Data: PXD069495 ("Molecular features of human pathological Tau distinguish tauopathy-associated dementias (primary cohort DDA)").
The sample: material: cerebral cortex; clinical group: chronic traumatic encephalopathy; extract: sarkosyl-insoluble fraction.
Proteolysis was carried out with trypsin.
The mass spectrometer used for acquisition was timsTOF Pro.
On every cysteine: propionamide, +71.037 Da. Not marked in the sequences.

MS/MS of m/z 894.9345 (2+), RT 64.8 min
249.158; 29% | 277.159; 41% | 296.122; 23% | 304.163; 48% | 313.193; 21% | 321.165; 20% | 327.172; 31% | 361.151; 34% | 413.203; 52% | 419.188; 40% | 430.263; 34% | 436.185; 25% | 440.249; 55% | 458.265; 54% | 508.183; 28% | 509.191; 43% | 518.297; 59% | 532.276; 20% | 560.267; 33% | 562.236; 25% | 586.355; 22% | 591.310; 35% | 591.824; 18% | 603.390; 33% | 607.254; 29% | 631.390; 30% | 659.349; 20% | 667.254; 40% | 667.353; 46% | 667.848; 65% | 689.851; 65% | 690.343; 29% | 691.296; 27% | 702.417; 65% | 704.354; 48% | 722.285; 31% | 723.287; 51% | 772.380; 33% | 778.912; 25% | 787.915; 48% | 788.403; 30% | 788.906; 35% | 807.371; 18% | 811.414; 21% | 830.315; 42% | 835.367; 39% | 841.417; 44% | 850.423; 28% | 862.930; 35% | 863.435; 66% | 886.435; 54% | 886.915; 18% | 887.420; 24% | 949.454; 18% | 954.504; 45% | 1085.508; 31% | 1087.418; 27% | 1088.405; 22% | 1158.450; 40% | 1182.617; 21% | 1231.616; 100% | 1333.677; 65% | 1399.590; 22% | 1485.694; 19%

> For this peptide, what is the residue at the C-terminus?
It is lysine (K).

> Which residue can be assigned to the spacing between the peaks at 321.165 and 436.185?
That is a gap of 115.020, so it matches aspartate (D) (residue mass 115.027).

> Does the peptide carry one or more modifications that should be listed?
No, none.

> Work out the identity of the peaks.
321.165 → y2 +CK
436.185 → y3 +D
667.254 → y5 +CG
830.315 → y6 +Y
1087.418 → y8 +QE
1158.450 → y9 +A
1399.590 → y11 +QL
277.159 → b2 +YI
518.297 → b4 +LQ
631.390 → b5 +L
702.417 → b6 +A
691.296 → y11-H2O++
249.158 → a2

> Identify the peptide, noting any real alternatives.
YILQLAQEYCGDCK - 90%